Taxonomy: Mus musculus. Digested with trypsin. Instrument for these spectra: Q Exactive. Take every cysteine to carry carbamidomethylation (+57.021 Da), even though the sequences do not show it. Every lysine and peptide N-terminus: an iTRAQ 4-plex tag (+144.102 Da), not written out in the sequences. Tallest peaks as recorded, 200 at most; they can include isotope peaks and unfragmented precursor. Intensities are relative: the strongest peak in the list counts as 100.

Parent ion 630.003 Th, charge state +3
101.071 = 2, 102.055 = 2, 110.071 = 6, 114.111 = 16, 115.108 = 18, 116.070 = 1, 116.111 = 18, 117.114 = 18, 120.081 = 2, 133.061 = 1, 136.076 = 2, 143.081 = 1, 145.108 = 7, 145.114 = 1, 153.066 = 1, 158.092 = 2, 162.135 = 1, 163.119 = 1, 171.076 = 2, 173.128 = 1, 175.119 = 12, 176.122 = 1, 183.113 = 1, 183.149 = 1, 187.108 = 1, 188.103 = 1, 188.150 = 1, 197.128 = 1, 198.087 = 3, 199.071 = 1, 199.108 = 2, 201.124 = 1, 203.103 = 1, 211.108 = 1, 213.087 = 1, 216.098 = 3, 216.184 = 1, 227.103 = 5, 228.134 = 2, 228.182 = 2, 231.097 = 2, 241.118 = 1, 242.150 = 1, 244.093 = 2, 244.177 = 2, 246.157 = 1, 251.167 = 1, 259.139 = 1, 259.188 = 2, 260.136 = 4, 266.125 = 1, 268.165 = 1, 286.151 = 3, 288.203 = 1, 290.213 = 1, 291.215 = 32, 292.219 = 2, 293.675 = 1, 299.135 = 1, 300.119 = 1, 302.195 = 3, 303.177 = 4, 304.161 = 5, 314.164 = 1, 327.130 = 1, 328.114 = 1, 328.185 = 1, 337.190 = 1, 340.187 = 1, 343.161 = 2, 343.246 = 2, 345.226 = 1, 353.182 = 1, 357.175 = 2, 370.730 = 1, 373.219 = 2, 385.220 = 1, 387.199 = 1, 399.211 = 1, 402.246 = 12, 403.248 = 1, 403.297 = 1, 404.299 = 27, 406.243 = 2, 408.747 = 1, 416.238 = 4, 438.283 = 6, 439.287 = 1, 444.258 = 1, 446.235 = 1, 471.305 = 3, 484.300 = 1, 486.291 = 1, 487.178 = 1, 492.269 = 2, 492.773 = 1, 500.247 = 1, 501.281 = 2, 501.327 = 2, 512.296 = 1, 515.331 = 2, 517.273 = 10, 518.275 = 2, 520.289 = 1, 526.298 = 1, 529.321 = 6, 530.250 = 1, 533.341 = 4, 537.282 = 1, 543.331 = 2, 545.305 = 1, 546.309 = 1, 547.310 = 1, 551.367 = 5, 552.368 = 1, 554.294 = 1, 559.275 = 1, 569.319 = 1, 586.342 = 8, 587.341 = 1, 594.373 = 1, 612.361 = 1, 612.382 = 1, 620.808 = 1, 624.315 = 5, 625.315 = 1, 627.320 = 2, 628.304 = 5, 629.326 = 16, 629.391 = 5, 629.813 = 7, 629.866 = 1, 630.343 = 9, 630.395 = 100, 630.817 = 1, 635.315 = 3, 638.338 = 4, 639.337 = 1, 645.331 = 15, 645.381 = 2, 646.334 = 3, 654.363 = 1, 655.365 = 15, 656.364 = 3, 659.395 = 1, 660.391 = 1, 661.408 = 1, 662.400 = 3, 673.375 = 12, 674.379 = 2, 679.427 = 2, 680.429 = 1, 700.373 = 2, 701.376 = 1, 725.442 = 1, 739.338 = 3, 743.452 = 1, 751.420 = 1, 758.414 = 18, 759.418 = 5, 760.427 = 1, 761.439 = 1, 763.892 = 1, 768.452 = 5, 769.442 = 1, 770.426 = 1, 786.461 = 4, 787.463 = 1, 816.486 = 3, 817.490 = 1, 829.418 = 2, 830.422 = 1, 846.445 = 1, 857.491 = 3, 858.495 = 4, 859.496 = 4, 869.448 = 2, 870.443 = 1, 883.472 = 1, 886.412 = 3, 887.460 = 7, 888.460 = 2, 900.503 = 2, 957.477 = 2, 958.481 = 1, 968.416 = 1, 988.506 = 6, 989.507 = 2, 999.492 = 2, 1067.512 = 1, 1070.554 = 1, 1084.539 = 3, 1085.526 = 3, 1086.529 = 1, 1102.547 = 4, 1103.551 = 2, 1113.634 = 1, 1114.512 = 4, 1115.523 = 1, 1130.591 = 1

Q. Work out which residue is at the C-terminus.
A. R = arginine.

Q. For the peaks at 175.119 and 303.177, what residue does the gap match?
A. Delta = 128.058; match: glutamine (Q) (residue mass 128.059).

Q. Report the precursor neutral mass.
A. Evaluating 3 × (m/z − 1.00728) gives 1886.987 Da.

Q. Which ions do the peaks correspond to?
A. 175.119 -> y1 +R, 303.177 -> y2 +Q, 402.246 -> y3 +V, 517.273 -> y4 +D, 259.139 -> y4^2, 645.331 -> y5 +Q, 758.414 -> y6 +L, 887.460 -> y7 +E, 988.506 -> y8 +T, 1102.547 -> y9 +N, 302.195 -> b1 +R[+0.9840], 416.238 -> b2 +N, 529.321 -> b3 +L, 586.342 -> b4 +G, 293.675 -> b4^2, 673.375 -> b5 +S, 337.190 -> b5^2, 786.461 -> b6 +I, 900.503 -> b7 +N, 501.281 -> b8^2 +T, 1130.591 -> b9 +E, 158.092 -> y1-NH3, 286.151 -> y2-NH3, 385.220 -> y3-NH3, 500.247 -> y4-NH3, 627.320 -> y5-H2O, 628.304 -> y5-NH3, 314.164 -> y5-H2O^2, 869.448 -> y7-H2O, 1084.539 -> y9-H2O, 1085.526 -> y9-NH3, 399.211 -> b2-NH3, 512.296 -> b3-NH3, 569.319 -> b4-NH3, 655.365 -> b5-H2O, 328.185 -> b5-H2O^2, 768.452 -> b6-H2O, 883.472 -> b7-NH3, 492.269 -> b8-H2O^2, 501.327 -> a3, 645.381 -> a5, 173.128 -> int. SI-CO, 183.113 -> int. SI-H2O, 188.103 -> int. NT-CO, 198.087 -> int. NT-H2O, 201.124 -> int. SI, 203.103 -> int. TE-CO, 213.087 -> int. TE-H2O, 216.098 -> int. NT, 228.134 -> int. NL, 231.097 -> int. TE, 242.150 -> int. LQ, 244.093 -> int. QD, 343.161 -> int. QDV, 357.175 -> int. LQD, 101.071 -> immonium Q, 102.055 -> immonium E, 145.108 -> intact tag, 114.111 -> reporter, 115.108 -> reporter, 116.111 -> reporter, 117.114 -> reporter, 176.122 -> y1 13C, 403.248 -> y3 13C, 492.773 -> b8-H2O^2 13C, 518.275 -> y4 13C, 587.341 -> b4 13C, 646.334 -> y5 13C, 656.364 -> b5-H2O 13C, 674.379 -> b5 13C, 759.418 -> y6 13C, 760.427 -> y6 13C2, 787.463 -> b6 13C, 888.460 -> y7 13C, 989.507 -> y8 13C, 1086.529 -> y9-NH3 13C, 1103.551 -> y9 13C

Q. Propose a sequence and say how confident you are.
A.
1) R[+0.9840]NLGSINTELQDVQR: 90%

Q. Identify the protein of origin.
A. Vesicle-trafficking protein SEC22b (Sec22b, O08547), residues 133 to 147.